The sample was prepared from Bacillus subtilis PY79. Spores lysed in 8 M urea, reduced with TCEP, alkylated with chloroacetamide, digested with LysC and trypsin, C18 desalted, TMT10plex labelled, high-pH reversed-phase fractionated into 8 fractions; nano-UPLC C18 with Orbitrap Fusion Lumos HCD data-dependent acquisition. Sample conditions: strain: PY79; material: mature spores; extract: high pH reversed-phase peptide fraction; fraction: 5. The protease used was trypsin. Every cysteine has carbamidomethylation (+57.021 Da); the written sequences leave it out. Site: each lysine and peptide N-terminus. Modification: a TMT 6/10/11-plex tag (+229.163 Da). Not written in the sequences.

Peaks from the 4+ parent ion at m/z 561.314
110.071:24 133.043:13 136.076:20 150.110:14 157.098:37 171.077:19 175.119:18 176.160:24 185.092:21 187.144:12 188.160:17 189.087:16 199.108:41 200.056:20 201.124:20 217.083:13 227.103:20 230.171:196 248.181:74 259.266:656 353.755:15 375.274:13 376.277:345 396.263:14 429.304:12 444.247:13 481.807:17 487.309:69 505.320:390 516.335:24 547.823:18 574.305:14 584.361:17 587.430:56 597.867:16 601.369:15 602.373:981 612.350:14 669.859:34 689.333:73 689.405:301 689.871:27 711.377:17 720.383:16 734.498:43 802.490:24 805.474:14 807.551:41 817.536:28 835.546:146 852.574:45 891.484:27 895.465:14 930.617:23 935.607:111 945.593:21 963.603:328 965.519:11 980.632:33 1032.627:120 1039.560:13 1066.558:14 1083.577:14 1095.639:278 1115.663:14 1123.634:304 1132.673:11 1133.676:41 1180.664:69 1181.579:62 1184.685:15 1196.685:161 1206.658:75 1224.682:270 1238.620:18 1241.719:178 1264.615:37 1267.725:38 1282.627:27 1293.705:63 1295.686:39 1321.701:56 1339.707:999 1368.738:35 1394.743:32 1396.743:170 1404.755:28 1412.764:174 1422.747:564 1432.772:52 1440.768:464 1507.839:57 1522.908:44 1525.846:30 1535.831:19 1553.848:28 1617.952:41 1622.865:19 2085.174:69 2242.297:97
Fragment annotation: 133.043 [immonium C(cam)], 157.098 [SP-CO internal], 185.092 [SP internal], 189.087 [TN[Deamidated]-CO internal], 199.108 [PE-CO internal], 201.124 [IS internal], 217.083 [TN[Deamidated] internal], 227.103 [PE internal], 230.171 [whole tag], 376.277 [y1], 487.309 [y2-H2O], 505.320 [y2], 584.361 [y3-H2O], 587.430 [b1], 602.373 [y3], 689.405 [y4], 734.498 [b2], 802.490 [y5], 807.551 [a3], 817.536 [b3-H2O], 835.546 [b3], 935.607 [a4], 945.593 [b4-H2O], 963.603 [b4], 1095.639 [a5], 1123.634 [b5], 1196.685 [a6], 1224.682 [b6], 1321.701 [b7-H2O], 1339.707 [b7], 1412.764 [a8], 1422.747 [b8-H2O], 1440.768 [b8], 1525.846 [a9], 1535.831 [b9-H2O], 1553.848 [b9], 1622.865 [b10-H2O]
Hits:
#1 KFTQCTN[Deamidated]TISPEK	confident, 99%
Chemical formula: C90[13C]12H167N20[15N]3O30S; Calculated mass: 2241.2284 Da; Share of listed intensity explained: 70%; Source protein: Spore coat protein E (cotE, P14016); Residues: 18-30; Taxon: Bacillus subtilis; Measured neutral mass: 2241.227 Da; Residues the ladder does not order: none